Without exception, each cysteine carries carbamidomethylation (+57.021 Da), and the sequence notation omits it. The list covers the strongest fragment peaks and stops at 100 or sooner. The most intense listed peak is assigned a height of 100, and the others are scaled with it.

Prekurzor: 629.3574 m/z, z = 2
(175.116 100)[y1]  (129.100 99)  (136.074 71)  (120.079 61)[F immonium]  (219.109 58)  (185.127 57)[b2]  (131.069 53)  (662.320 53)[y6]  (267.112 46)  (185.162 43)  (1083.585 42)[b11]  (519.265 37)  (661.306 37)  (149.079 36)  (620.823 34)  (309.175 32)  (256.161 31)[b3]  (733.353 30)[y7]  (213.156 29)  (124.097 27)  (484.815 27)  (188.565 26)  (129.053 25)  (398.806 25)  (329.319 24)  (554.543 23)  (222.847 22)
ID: IAALRAPGFGER
Reliability: fairly confident
Elemental formula: C56H92N18O15
Precursor mass error: +1.0 ppm
Bond coverage: 5 of 11
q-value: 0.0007
Measured neutral mass: 1256.700 Da

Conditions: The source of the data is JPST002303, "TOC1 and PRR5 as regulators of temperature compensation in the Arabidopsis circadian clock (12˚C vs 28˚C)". The sample derives from Arabidopsis thaliana. Protease for the digest: trypsin. Mass spectrometer Orbitrap Exploris 480, fragmentation HCD.